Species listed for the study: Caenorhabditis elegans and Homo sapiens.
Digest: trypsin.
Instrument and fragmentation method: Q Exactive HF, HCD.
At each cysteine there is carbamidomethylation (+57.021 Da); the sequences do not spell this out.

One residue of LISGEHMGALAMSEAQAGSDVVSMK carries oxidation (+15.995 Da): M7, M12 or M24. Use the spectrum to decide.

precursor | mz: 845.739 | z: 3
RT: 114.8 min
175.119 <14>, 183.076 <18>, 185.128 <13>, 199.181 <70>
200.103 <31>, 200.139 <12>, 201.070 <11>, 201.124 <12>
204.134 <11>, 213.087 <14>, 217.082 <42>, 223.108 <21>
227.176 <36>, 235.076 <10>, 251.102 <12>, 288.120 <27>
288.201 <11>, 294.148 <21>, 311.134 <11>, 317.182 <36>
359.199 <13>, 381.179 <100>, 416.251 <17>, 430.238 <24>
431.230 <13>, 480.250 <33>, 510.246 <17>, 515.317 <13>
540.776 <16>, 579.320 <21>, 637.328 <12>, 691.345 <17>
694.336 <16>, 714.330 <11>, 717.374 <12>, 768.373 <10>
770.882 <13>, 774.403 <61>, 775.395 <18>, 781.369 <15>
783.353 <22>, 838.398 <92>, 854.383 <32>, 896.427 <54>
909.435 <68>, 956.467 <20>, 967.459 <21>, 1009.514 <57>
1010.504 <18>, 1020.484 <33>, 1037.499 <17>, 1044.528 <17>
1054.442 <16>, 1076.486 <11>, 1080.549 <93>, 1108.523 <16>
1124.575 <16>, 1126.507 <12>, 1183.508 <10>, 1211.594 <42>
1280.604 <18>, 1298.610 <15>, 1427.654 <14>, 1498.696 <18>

The peptide is LISGEHMGALAMSEAQAGSDVVSM(ox)K, with the modification on M24. y3 at 381.179, y8 at 838.398 and y9 at 909.435 can be explained by M24 but not by M12. The modification must be on M24, not on M7, to fit y3 at 381.179, y8 at 838.398 and b11 at 1080.549.

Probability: 99%
Annotation: AL internal = 185.128 | a2 = 199.181 | AQ internal = 200.103 | IS internal = 201.124 | SE internal = 217.082 | b2 = 227.176 | SM(ox) internal = 235.076 | SEA internal = 288.120 | y2 = 294.148 | y3-CH4SO = 317.182 | y3 = 381.179 | y4-CH4SO = 416.251 | y4 = 480.250 | y10-H2O^2 = 510.246 | y5-CH4SO = 515.317 | b11^2 = 540.776 | y5 = 579.320 | b6 = 637.328 | y6 = 694.336 | b14^2 = 714.330 | y7-CH4SO = 717.374 | b7 = 768.373 | y8-CH4SO = 774.403 | y7 = 781.369 | y8 = 838.398 | b9 = 896.427 | y9 = 909.435 | b10 = 1009.514 | y10-NH3 = 1020.484 | y10 = 1037.499 | y11-CH4SO = 1044.528 | b11 = 1080.549 | y11 = 1108.523 | b12 = 1211.594 | b13-H2O = 1280.604 | b13 = 1298.610 | b14 = 1427.654 | b15 = 1498.696